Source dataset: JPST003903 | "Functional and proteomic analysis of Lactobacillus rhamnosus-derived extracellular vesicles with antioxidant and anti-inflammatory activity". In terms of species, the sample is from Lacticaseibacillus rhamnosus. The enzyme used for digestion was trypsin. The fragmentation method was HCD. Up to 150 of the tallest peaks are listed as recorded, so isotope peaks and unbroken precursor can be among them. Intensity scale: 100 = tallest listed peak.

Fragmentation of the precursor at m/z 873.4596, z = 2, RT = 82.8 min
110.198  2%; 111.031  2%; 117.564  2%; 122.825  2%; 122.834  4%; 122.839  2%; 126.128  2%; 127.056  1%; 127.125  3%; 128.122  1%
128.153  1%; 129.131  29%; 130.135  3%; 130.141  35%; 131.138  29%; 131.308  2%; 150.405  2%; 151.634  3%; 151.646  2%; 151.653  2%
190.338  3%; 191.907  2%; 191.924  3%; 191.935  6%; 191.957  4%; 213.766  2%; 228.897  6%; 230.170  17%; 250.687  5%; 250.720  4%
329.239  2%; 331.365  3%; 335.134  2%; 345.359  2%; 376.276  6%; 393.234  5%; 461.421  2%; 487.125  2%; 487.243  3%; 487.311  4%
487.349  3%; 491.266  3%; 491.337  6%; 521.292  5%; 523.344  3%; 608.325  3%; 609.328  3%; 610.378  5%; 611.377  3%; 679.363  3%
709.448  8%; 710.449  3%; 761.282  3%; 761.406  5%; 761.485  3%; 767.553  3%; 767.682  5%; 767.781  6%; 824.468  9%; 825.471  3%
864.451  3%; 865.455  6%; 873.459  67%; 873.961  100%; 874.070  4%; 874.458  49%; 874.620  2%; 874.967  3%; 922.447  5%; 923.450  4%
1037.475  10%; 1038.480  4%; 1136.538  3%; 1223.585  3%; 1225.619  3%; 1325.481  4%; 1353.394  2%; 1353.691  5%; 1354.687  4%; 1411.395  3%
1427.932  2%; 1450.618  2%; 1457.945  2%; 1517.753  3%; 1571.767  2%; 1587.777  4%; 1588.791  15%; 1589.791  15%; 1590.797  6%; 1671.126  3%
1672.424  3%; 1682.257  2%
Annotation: 873.961 = p^2+ isotope; 873.459 = p^2+; 874.458 = p^2+ 2nd isotope; 130.141 = reporter ion; 129.131 = reporter ion; 131.138 = reporter ion; 230.170 = cleaved tag; 1037.475 = b8; 824.468 = y5; 709.448 = y4; 376.276 = y1; 922.447 = b7; 521.292 = b3; 1353.691 = y11; 393.234 = b1; 610.378 = y3; 923.450 = b7 isotope; 1038.480 = b8 isotope; 1354.687 = y11 isotope; 825.471 = y5 isotope; 130.135 = reporter ion; 1223.585 = b10; 523.344 = y2; 127.125 = reporter ion; 611.377 = y3 isotope; 1136.538 = b9; 710.449 = y4 isotope; 1225.619 = y9; 679.363 = b5; 608.325 = b4; 864.451 = p-H2O^2+; 874.967 = p^2+ 3rd isotope; 126.128 = reporter ion; 128.122 = reporter ion
First choice: (tmt)-YGASAQDDVSFK(tmt) (prob. 0.99)
Modified residues: a TMT 6/10/11-plex tag on the N-terminus and a TMT 6/10/11-plex tag on K12
Molecular formula: C72[13C]8H122N16[15N]2O25
Calculated monoisotopic mass: 1744.9038 Da
Matched intensity: 69%
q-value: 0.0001
Species: Lacticaseibacillus rhamnosus
Observed mass: 1744.905 Da
Order taken from the database: G2-A3, Q6-D7